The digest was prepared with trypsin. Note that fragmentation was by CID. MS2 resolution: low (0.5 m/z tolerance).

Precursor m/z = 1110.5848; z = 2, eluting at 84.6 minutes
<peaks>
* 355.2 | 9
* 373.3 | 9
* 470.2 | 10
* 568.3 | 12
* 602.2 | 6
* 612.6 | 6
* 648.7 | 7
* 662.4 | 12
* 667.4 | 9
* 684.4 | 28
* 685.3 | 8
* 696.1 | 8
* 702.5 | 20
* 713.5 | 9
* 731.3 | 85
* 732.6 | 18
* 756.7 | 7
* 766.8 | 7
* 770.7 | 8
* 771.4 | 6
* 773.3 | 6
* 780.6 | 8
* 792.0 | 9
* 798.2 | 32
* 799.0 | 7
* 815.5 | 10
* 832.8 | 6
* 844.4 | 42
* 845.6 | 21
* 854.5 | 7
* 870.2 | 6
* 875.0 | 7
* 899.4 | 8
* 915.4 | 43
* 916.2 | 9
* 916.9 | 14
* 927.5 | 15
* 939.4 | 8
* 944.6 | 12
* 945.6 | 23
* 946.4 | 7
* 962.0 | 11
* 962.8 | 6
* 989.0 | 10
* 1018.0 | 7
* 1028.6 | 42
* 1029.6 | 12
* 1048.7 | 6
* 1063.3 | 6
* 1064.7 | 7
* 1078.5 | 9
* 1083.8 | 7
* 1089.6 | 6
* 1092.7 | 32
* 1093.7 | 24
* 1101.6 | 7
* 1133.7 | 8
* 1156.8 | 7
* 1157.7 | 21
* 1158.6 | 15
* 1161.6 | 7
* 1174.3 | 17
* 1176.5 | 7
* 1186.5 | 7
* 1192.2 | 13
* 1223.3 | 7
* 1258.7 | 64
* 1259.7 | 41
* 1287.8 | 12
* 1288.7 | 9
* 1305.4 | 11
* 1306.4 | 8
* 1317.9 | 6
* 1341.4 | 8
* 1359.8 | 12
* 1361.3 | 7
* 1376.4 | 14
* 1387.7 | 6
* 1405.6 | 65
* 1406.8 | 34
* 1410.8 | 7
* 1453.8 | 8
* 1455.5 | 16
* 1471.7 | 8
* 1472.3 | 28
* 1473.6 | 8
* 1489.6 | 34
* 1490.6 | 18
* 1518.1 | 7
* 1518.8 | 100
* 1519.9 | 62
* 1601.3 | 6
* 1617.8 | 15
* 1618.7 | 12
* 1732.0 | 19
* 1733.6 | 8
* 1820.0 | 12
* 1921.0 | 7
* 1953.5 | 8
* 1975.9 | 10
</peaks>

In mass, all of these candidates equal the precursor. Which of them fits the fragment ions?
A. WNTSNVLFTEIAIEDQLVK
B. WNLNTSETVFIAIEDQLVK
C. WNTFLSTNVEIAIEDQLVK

Candidate A: WNTSNVLFTEIAIEDQLVK.

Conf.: near certain, 99%
Explained peaks: 602.2: y5, 731.3: y6 +E, 844.4: y7 +I, 915.4: y8 +A, 1028.6: y9 +I, 1157.7: y10 +E, 1258.7: y11 +T, 1405.6: y12 +F, 1518.8: y13 +L, 1617.8: y14 +V, 1732.0: y15 +N, 702.5: b6, 815.5: b7 +L, 1063.3: b9 +FT, 1305.4: b11 +EI, 1376.4: b12 +A, 1489.6: b13 +I, 470.2: y4-NH3, 713.5: y6-H2O, 1387.7: y12-H2O, 684.4: b6-H2O, 798.2: b7-NH3, 944.6: b8-H2O, 945.6: b8-NH3, 1471.7: b13-H2O, 1101.6: parent-H2O^2, 799.0: b7-NH3 M+1, 845.6: y7 M+1, 946.4: b8-NH3 M+1, 1029.6: y9 M+1, 1158.6: y10 M+1, 1259.7: y11 M+1, 1306.4: b11 M+1, 1406.8: y12 M+1, 1490.6: b13 M+1, 1519.9: y13 M+1